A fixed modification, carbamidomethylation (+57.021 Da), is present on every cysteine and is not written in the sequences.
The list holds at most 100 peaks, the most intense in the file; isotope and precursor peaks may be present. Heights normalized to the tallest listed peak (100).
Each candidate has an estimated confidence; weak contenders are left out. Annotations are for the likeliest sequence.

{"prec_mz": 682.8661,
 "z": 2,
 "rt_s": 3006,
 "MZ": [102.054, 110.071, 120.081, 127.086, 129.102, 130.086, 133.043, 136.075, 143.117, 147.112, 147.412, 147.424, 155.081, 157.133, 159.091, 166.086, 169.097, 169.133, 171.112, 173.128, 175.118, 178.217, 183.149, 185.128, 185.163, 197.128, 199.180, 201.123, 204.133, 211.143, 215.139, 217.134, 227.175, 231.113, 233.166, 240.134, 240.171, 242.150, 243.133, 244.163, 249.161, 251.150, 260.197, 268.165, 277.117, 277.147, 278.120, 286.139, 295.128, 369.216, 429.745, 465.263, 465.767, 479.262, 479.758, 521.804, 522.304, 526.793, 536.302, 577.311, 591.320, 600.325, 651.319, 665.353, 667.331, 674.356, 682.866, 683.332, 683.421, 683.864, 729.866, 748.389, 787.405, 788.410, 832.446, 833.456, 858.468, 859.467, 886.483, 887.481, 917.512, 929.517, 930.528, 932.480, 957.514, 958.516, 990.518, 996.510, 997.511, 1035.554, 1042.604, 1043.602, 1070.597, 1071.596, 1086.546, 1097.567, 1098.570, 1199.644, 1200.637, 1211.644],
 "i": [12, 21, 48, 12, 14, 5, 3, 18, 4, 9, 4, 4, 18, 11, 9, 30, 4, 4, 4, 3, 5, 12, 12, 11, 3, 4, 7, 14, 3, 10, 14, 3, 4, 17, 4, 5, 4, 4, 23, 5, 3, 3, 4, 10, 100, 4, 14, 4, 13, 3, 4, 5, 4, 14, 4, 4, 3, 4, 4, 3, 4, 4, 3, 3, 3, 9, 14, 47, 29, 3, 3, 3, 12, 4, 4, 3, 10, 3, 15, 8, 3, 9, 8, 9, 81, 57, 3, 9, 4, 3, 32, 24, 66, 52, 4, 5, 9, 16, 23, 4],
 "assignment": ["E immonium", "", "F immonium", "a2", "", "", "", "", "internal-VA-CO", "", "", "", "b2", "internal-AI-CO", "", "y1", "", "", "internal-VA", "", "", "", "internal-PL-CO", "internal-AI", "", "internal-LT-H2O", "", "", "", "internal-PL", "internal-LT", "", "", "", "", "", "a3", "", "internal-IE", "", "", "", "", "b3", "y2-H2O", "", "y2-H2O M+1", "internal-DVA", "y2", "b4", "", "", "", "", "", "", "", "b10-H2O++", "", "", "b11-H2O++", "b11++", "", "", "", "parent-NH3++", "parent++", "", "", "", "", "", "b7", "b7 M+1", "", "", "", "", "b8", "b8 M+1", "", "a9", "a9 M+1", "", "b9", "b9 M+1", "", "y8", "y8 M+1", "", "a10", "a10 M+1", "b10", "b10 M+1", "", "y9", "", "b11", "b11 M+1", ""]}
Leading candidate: GPLTFRDVAIEF - secure, 99%
Modified residues: none | Chemical formula: C64H97N15O18 | Monoisotopic mass: 1363.7136 Da | Mass error: +3.0 ppm | Precursor neutral mass: 1363.718 Da | Order taken from the database: G1-P2, F5-D7

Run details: The sample: run type: standard; material: synthetic tryptic peptide pool. Measured on Orbitrap Fusion ETD (HCD). Sample: chemically synthesised peptides.